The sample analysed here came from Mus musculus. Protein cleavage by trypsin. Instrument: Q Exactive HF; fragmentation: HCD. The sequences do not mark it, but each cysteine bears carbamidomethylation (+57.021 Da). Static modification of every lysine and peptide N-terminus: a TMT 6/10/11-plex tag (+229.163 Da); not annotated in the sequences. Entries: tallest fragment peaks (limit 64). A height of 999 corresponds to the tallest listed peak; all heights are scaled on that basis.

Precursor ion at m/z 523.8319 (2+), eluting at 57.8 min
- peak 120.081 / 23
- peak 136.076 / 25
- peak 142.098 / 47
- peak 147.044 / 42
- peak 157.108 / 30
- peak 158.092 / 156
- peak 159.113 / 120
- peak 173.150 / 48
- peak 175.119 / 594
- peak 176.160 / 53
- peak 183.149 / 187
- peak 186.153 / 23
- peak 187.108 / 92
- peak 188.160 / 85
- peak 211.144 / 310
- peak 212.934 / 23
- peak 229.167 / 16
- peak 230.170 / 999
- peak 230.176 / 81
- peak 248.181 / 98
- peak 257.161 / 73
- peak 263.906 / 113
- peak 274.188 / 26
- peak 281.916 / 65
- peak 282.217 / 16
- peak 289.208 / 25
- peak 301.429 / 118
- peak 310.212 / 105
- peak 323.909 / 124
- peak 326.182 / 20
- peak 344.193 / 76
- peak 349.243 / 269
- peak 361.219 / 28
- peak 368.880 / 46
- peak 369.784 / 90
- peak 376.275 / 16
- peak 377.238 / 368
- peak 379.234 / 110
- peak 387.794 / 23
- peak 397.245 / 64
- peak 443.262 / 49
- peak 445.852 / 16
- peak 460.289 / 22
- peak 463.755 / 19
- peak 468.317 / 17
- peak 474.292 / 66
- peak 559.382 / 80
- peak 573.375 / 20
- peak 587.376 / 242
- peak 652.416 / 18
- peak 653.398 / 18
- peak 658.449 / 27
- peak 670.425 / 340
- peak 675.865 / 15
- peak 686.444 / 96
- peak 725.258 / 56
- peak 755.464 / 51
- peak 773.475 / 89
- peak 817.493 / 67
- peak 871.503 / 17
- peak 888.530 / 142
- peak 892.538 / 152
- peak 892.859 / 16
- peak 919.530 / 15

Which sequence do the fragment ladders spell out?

A neutral mass of 1045.649 Da follows from the precursor at m/z 523.8319 with charge 2+.

The y ions, taken from the C-terminus, build up from water plus a proton (19.018):
y1 175.119: +156.101 = R
y2 274.188: +99.069 = V
y3 361.219: +87.031 = S
y4 460.289: +99.070 = V
y5 573.375: +113.086 = L/I
y6 670.425: +97.050 = P
From the final y ion to the full peptide (MH+): 376.23 = F with the terminal +229.16

Starting from a proton (1.007), the b series reads from the N-terminus:
b1 377.238: +376.231 = F with the terminal +229.16
b2 474.292: +97.054 = P
b3 587.376: +113.084 = L/I
b4 686.444: +99.068 = V
b5 773.475: +87.031 = S
MH+ - H2O - last b ion: 255.17 = tentatively R + V, order unknown

Peptide: FPLVSVR | calculated mass: 1045.649 Da. These steps cannot tell L from I.

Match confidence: high
Annotation: 175.12 -> y1; 274.19 -> y2; 361.22 -> y3; 460.29 -> y4; 573.38 -> y5; 670.43 -> y6; 377.24 -> b1; 474.29 -> b2; 587.38 -> b3; 686.44 -> b4; 773.48 -> b5; 157.11 -> y1-H2O; 158.09 -> y1-NH3; 257.16 -> y2-NH3; 344.19 -> y3-NH3; 443.26 -> y4-NH3; 652.42 -> y6-H2O; 653.40 -> y6-NH3; 755.46 -> b5-H2O; 349.24 -> a1; 559.38 -> a3; 658.45 -> a4; 159.11 -> internal VS-CO; 183.15 -> internal PL-CO; 187.11 -> internal VS; 211.14 -> internal PL; 310.21 -> internal PLV; 397.25 -> internal PLVS; 120.08 -> immonium F; 230.17 -> whole tag